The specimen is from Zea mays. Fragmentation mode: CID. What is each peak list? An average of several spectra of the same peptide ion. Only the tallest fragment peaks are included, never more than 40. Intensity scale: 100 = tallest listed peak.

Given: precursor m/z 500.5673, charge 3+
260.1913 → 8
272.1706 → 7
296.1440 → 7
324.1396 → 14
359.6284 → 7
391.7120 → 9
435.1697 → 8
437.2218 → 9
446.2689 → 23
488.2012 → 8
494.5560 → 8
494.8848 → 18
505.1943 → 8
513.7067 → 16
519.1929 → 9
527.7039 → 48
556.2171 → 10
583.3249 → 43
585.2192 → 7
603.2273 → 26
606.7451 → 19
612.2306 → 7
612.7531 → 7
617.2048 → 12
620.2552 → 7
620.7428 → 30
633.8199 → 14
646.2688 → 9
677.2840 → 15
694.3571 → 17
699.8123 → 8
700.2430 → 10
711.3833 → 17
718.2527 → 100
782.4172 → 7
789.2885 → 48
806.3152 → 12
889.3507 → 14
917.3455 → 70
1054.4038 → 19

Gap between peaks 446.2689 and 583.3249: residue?
A residue mass of 137.0589, that of histidine (H), matches the observed gap of 137.0560.

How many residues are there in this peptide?
Number of residues: 12.

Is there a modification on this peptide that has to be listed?
None.

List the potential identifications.
TDRDDDAQHWIK (prob. 99%)

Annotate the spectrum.
260.1913 y2+
296.1440 internal-HW-CO
324.1396 internal-HW
359.6284 b6++
391.7120 y6++
437.2218 internal-HWI
446.2689 y3+
488.2012 b4+
494.5560 precursor-H2O+++
494.8848 precursor-NH3+++
519.1929 b9-NH3++
527.7039 b9++
583.3249 y4+
585.2192 b5-H2O+
603.2273 b5+
612.2306 b10-NH3++
620.7428 b10++
677.2840 b11++
694.3571 y5-NH3+
699.8123 y11++
700.2430 b6-H2O+
711.3833 y5+
718.2527 b6+
782.4172 y6+
789.2885 b7+
889.3507 a8+
917.3455 b8+
1054.4038 b9+

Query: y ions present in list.
y2, y3, y4, y5, y6 and y11.